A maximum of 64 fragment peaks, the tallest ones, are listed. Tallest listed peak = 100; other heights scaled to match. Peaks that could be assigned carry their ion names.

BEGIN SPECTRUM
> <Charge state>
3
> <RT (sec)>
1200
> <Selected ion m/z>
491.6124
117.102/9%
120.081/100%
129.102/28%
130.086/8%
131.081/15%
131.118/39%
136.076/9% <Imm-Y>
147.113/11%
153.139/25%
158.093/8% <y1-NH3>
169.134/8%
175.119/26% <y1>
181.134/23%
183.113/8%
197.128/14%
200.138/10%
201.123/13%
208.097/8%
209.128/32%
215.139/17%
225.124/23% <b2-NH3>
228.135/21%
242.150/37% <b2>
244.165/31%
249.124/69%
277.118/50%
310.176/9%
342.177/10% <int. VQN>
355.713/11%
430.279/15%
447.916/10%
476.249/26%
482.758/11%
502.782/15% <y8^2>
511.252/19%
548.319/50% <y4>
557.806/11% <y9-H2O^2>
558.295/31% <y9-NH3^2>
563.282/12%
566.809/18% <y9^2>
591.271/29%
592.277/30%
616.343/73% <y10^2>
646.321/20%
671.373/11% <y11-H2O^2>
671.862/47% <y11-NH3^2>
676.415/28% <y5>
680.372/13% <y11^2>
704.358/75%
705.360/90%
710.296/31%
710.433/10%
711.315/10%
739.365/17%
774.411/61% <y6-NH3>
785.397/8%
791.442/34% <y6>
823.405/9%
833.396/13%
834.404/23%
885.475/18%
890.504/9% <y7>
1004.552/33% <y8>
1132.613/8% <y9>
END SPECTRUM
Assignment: LQVQNVDKPLYR (confident, 99%)
Bonds covered: 9 of 11
Observed mass: 1471.815 Da
Apparently also in the isolation window: FELDTAER [z=2] - 277.12 b2; 476.25 y4; 591.27 y5; 704.36 y6; 833.40 y7

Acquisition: Source species: Scophthalmus maximus. Experimental condition: material: liver lipid droplets; time: 48 hours post-injection; treatment: PBS injection (control). enzyme=trypsin. Measured on Q Exactive HF (HCD).